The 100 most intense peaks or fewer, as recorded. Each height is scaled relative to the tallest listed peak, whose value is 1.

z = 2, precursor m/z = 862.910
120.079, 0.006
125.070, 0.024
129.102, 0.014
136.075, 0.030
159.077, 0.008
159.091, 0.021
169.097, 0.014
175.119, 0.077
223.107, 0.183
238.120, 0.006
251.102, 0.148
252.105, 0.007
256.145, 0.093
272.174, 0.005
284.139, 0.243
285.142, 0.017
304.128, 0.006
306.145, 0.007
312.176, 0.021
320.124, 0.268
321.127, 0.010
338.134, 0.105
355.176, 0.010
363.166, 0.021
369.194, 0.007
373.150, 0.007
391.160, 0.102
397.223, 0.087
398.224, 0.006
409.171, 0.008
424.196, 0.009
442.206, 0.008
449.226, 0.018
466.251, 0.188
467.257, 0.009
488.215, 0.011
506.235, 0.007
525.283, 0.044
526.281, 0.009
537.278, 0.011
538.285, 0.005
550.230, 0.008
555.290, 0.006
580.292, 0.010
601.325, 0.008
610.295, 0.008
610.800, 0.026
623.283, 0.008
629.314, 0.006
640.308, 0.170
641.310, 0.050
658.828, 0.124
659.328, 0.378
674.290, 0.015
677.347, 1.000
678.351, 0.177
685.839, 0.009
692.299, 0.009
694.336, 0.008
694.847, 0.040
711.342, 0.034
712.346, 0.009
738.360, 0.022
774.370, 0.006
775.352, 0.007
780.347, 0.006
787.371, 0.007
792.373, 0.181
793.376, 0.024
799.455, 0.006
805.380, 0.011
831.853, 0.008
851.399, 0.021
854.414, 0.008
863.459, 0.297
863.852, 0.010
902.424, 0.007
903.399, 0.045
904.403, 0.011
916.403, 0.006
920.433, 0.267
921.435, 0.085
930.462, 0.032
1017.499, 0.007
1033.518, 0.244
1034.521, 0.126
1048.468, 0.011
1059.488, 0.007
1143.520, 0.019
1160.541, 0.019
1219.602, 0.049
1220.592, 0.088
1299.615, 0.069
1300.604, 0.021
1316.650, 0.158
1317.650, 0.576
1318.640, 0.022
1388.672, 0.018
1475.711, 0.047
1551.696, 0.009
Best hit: SYSAPWLQDPNPGHR - almost certain
PTMs: none
Intensity explained: 71%
Bond coverage: 12 of 14
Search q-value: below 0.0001
Order not shown by the fragments: S1-Y2, P12-G13
Fragment annotation:
y1 +R: 175.119
y2 +H: 312.176
y4 +PG: 466.251
y5 +N: 580.292
y6 +P: 677.347
y7 +D: 792.373
y8 +Q: 920.433
y9 +L: 1033.518
y10 +W: 1219.602
y10²⁺: 610.295
y11 +P: 1316.650
y11²⁺: 658.828
b2 +SY: 251.102
b3 +S: 338.134
b4 +A: 409.171
b6 +PW: 692.299
b7 +L: 805.380
b9 +QD: 1048.468
y4-NH3: 449.226
y7-H2O: 774.370
y7-NH3: 775.352
y8-H2O: 902.424
y8-NH3: 903.399
y11-NH3: 1299.615
y12-NH3²⁺: 685.839
b3-H2O: 320.124
b4-H2O: 391.160
b5-H2O: 488.215
b6-H2O: 674.290
b7-H2O: 787.371
a2: 223.107
internal SA: 159.077
internal AP: 169.097
internal PW-CO: 256.145
internal PW: 284.139
internal APW: 355.176
internal PWL: 397.223
internal SAPW: 442.206
internal PWLQ: 525.283
internal PWLQD: 640.308
imm(Y): 136.075
imm(W): 159.091
b2 iso1: 252.105
internal PW iso1: 285.142
b3-H2O iso1: 321.127
internal PWL iso1: 398.224
y4 iso1: 467.257
internal PWLQD iso1: 641.310
y6 iso1: 678.351
y7 iso1: 793.376
y8-NH3 iso1: 904.403
y8 iso1: 921.435
y9 iso1: 1034.521

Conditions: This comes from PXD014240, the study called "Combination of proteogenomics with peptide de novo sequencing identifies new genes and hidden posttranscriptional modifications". The biological material was derived from Sordaria macrospora. Recorded for this sample: strain: R19027 (wild type); genotype: wild type; genome: PRJNA391581; material: mycelium; time: 7 days; medium: BMM liquid medium; method: trypsin digestion, pH 8. Enzymatic digestion was performed using trypsin.